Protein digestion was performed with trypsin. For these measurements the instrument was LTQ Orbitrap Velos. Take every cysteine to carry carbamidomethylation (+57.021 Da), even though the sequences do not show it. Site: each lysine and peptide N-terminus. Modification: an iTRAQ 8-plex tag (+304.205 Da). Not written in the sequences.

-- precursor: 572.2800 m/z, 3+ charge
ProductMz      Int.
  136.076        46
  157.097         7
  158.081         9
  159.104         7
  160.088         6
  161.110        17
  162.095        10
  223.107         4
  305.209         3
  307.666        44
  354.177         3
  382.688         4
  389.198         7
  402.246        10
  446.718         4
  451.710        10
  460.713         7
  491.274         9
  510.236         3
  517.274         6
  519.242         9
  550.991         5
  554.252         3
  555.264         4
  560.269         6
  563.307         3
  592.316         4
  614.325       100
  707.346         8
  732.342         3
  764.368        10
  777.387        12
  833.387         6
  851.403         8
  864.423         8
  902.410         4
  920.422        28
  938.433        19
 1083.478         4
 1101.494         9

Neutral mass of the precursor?
Subtract 1.00728 from the m/z and multiply the result by 3: 1713.818 Da.

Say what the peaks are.
y_4 at 402.246, y_5 +N[+0.9840] at 517.274, y_6 +P at 614.325, y_6^2+ at 307.666, y_7 +Y at 777.387, y_7^2+ at 389.198, y_8 +S at 864.423, b_2 +GE at 491.274, b_3 +T at 592.316, b_4 +D at 707.346, b_5 +G at 764.368, b_6 +S at 851.403, b_7 +S at 938.433, b_8 +Y at 1101.494, b_6-H2O at 833.387, b_7-H2O at 920.422, b_8-H2O at 1083.478, imm Y at 136.076

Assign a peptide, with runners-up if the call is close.
  GETDGSSYPN[+0.9840]GGLR [almost certain, 98%]

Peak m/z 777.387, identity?
The identity of the m/z 777.387 peak is y_7: the last 7 residues (YPNGGLR), charge 1+.

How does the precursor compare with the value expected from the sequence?
The error is +4.0 ppm, given a calculated m/z of 572.2777.

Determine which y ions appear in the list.
y4, y5, y6, y7 and y8.

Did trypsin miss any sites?
None.